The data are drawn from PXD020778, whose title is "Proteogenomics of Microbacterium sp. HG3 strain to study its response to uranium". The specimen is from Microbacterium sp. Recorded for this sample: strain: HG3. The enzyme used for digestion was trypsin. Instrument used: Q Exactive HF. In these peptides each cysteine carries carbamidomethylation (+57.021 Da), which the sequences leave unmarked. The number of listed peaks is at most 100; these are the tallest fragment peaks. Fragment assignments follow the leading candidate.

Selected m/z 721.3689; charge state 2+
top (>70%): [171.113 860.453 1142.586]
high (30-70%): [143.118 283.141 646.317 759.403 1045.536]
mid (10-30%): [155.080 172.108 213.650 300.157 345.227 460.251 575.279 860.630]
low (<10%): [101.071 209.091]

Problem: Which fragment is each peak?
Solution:
  345.227 y3
  460.251 y4
  575.279 y5
  646.317 y6
  759.403 y7
  860.453 y8
  1045.536 y10
  1142.586 y11
  171.113 b2
  300.157 b3
  143.118 a2
  155.080 int(PG)
  283.141 int(PGQ)
  101.071 Imm-Q

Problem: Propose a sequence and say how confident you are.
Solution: VAEPGQTLADDVAR (99%)

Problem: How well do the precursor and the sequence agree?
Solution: The mass error is +1.6 ppm, as the calculated m/z is 721.3677.

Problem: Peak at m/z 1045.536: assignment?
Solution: m/z 1045.536 is assigned as y10, that is, the last 10 residues (GQTLADDVAR), charge 1+.

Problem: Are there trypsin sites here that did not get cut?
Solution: No missed sites.